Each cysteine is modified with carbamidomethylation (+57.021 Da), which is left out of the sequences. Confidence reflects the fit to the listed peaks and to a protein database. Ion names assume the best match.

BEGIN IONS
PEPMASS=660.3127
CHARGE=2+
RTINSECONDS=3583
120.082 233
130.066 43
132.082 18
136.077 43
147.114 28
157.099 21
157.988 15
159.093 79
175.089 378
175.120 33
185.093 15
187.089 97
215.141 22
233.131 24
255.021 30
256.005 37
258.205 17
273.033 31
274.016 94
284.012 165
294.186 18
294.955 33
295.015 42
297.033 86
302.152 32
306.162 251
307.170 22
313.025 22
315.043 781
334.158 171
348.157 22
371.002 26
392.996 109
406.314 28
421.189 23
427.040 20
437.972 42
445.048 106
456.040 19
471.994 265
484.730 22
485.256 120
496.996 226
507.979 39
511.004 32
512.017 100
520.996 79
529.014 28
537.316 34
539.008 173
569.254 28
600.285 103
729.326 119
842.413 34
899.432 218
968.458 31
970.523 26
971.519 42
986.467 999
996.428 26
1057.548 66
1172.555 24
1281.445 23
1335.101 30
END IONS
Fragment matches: 175.12 (y1 +R); 485.26 (y3 +YF); 600.29 (y4 +D); 729.33 (y5 +E); 842.41 (y6 +L); 899.43 (y7 +G); 986.47 (y8 +S); 1172.56 (y9 +W); 334.16 (b2 +FW); 421.19 (b3 +S); 968.46 (y8-H2O); 484.73 (y8-H2O++); 306.16 (a2); 120.08 (Imm-F); 136.08 (Imm-Y); 159.09 (Imm-W)
What it could be:
  FWSGLEDYFR [almost certain]
Formula: C64H82N14O17; Calculated monoisotopic mass: 1318.5982 Da; Protein match: Protein Aster-B (GRAMD1B, Q3KR37); Position in protein: 520-529; Taxon: Homo sapiens; Precursor neutral mass: 1318.611 Da

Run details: The origin of the sample is Homo sapiens. Fragmentation | HCD.